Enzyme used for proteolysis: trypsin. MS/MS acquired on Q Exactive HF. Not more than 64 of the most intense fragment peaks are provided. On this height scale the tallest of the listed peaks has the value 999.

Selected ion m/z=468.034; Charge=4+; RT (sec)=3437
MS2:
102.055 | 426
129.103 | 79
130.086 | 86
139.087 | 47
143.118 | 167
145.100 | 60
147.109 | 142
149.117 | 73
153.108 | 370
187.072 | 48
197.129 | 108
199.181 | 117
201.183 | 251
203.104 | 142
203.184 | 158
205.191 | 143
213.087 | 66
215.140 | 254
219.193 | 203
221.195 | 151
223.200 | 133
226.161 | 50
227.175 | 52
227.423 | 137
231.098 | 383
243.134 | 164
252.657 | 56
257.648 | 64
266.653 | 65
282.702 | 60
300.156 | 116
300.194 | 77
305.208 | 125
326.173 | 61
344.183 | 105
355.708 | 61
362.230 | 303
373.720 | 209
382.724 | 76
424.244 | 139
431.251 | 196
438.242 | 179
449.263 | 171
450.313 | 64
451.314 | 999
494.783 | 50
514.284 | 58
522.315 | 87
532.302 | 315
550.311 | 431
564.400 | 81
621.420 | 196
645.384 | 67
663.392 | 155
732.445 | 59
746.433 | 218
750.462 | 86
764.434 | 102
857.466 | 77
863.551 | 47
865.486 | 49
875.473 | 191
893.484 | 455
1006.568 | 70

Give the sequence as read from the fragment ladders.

With a charge of 4+, the precursor at m/z 468.034 amounts to 1868.107 Da as a neutral molecule.

The y series is read from the C-terminus and starts from water plus a proton (19.018):
y1 451.314: +432.296 = K(+304.21)
y2 564.400: +113.086 = L/I
y3 621.420: +57.020 = G
y4 750.462: +129.042 = E
y5 863.551: +113.089 = L/I
Intact peptide (MH+) less the final y ion: 1005.56 = a stretch of undetermined residues

Reading the b ions from the N-terminus, with a proton (1.007) as the start:
b1 362.230: +361.223 = G with the terminal +304.21
b2 449.263: +87.033 = S
b3 550.311: +101.048 = T
b4 663.392: +113.081 = L/I
b5 764.434: +101.042 = T
b6 893.484: +129.050 = E
b7 1006.568: +113.084 = L/I

Assigned peptide (+304.21)-GSTLTEILEGLK(+304.21), theoretical mass 1868.108 Da. The mass differences alone cannot distinguish L from I.

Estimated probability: 0.99
Explained peaks: y1 = 451.314, y1^2+ = 226.161, y2 = 564.400, y2^2+ = 282.702, y3 = 621.420, y4 = 750.462, y5 = 863.551, b1 = 362.230, b2 = 449.263, b3 = 550.311, b4 = 663.392, b5 = 764.434, b6 = 893.484, b7 = 1006.568, y4-H2O = 732.445, b2-H2O = 431.251, b3-H2O = 532.302, b4-H2O = 645.384, b5-H2O = 746.433, b6-H2O = 875.473, a3 = 522.315, a6 = 865.486, internal EG = 187.072, internal IL-CO = 199.181, internal TE-CO = 203.104, internal TE-H2O = 213.087, internal IL = 227.175, internal TE = 231.098, internal EI = 243.134, internal LEG = 300.156, E immonium = 102.055